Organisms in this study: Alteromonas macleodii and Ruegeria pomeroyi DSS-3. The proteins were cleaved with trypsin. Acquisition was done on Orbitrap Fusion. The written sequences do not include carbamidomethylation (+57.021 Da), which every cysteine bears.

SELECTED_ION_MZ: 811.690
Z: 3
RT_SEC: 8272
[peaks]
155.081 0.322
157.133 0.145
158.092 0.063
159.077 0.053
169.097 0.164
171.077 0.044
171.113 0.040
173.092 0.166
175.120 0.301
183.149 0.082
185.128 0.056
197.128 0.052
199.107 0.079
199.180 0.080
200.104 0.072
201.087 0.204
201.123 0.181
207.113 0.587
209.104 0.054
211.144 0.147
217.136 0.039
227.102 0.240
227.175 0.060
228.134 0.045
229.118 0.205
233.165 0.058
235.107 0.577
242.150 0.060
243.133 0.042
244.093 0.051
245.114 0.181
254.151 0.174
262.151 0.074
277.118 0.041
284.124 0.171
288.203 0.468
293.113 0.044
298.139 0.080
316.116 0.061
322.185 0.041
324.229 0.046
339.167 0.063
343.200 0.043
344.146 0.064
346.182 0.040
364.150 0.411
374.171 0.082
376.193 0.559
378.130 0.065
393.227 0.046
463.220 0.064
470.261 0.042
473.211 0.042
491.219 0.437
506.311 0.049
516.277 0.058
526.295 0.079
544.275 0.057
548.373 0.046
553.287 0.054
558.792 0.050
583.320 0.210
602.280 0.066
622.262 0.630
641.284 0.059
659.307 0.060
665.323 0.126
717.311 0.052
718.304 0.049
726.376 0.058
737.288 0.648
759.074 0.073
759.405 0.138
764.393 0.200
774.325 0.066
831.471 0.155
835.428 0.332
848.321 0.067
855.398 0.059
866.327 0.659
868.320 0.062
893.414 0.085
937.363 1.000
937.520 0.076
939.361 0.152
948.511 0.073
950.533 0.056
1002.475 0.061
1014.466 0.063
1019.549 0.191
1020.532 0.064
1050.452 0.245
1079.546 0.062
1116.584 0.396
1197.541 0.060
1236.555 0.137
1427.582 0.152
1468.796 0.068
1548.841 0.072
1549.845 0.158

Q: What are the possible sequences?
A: AYEVGPEFLDDFLAEDMDNSR
Assignment confidence: very strong
Other candidates: none found

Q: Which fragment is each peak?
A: 175.12 is y1 | 262.15 is y2 | 376.19 is y3 | 491.22 is y4 | 622.26 is y5 | 737.29 is y6 | 866.33 is y7 | 937.36 is y8 | 1050.45 is y9 | 1197.54 is y10 | 1427.58 is y12 | 235.11 is b2 | 364.15 is b3 | 463.22 is b4 | 893.41 is b8 | 1236.56 is b11 | 158.09 is y1-17 | 473.21 is y4-18 | 848.32 is y7-18 | 207.11 is a2 | 155.08 is internal GP | 157.13 is internal LA-28 | 173.09 is internal AE-28 | 185.13 is internal LA | 199.11 is internal PE-28 | 201.09 is internal AE | 201.12 is internal EV-28 | 227.10 is internal PE | 229.12 is internal EV | 254.15 is internal VGP | 277.12 is internal EF | 284.12 is internal GPE | 293.11 is internal YE | 316.12 is internal AED | 344.15 is internal LDD | 374.17 is internal PEF | 378.13 is internal DDF | 602.28 is internal PEFLD | 717.31 is internal PEFLDD
Probable second peptide in the scan: AHIALGDLDQAEAILNGAPAEISTKPELEAAHAQLELAR (5+, m/z 810.23): 209.10 is b2 | 322.19 is b3 | 393.23 is b4 | 506.31 is b5 | 937.52 is y8